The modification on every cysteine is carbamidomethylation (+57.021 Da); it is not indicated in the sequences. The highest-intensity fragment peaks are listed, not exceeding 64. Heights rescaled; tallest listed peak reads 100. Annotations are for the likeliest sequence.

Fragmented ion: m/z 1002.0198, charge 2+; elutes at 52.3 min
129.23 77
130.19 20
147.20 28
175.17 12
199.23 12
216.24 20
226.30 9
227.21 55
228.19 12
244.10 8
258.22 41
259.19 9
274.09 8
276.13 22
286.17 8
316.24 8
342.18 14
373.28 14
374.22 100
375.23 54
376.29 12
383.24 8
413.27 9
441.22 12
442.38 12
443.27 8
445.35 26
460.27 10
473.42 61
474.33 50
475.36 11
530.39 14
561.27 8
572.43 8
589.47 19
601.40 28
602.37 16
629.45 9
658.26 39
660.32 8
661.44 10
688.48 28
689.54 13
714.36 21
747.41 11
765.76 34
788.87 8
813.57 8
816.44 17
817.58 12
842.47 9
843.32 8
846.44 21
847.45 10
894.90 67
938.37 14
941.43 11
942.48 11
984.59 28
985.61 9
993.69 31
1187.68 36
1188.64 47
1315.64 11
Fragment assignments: y1 +K (147.20) | y2 +E (276.13) | y6 (660.32) | y7 +S (747.41) | y8 +V (846.44) | y11 +PED (1187.68) | y12 +K (1315.64) | y12(2+) (658.26) | y16(2+) (894.90) | b2 +SK (216.24) | b4 +PE (442.38) | b6 +FV (688.48) | b7 +K (816.44) | b14(2+) (765.76) | y1-H2O (129.23) | y2-H2O (258.22) | b2-NH3 (199.23) | a5 (561.27) | b5-NH3 or y5-NH3 (572.43) | y5 or b5 (589.47) | b6 iso1 (689.54) | y8 iso1 (847.45)
Best candidate: SKPEFVKPEDVSADVVEK (confidence 99%)
Modifications: none
Calculated monoisotopic mass: 2002.0259 Da
Precursor mass error: -0.4 ppm
Bonds covered: 10 of 17
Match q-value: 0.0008
Neutral mass: 2002.025 Da
Peptide ends: one end was not made by the enzyme

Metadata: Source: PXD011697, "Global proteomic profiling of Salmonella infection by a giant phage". The sample derives from Salmonella phage SPN3US. Sample conditions: material: cells; medium: M9CA medium with glucose. Cleaved with trypsin. The spectra were recorded on Orbitrap Fusion Lumos. Fragments were measured at unit resolution, so match them within 0.5 m/z.